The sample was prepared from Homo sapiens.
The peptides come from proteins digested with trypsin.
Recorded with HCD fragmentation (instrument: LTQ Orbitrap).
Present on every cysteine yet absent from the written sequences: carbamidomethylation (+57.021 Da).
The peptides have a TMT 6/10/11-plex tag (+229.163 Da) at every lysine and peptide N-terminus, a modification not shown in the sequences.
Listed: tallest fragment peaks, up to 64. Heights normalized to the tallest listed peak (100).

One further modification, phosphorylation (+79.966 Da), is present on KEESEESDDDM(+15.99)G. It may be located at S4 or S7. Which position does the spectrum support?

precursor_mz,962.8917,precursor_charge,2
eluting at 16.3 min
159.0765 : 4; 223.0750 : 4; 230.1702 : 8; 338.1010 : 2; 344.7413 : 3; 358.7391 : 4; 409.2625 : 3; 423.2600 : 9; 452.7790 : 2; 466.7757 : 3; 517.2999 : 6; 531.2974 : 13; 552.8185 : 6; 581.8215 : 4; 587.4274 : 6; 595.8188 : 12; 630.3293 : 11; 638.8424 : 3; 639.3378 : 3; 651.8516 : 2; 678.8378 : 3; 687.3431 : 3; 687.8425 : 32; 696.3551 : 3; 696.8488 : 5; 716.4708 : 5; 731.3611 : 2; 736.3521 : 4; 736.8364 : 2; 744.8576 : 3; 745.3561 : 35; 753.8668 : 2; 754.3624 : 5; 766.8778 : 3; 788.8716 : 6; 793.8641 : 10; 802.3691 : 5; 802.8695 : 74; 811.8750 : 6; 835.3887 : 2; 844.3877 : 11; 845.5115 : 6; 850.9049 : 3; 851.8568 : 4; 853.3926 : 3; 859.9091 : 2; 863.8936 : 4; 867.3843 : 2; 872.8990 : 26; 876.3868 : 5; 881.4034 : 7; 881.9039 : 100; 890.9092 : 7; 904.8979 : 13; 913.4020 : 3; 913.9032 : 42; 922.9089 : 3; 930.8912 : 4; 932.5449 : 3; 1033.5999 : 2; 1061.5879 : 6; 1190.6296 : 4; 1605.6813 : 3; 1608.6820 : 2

The modification is assigned to S7: KEESEES(+79.97)DDDM(+15.99)G. Modification at S7 explains b6(2+) at 595.8188, b5 at 1061.5879 and b6 at 1190.6296; modification at S4 does not.

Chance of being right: 99%
Ions assigned: 223.0750 -> y2; 338.1010 -> y3; 587.4274 -> b1; 716.4708 -> b2; 845.5115 -> b3; 932.5449 -> b4; 1061.5879 -> b5; 1190.6296 -> b6; 595.8188 -> b6(2+); 736.8364 -> b8(2+); 851.8568 -> b10(2+); 159.0765 -> y2-CH4SO; 630.3293 -> b7-H3PO4(2+); 687.8425 -> b8-H3PO4(2+); 745.3561 -> b9-H3PO4(2+); 802.8695 -> b10-H3PO4(2+); 876.3868 -> b11-H3PO4(2+); 913.9032 -> precursor-H3PO4(2+); 930.8912 -> precursor-CH4SO(2+); 230.1702 -> cleaved tag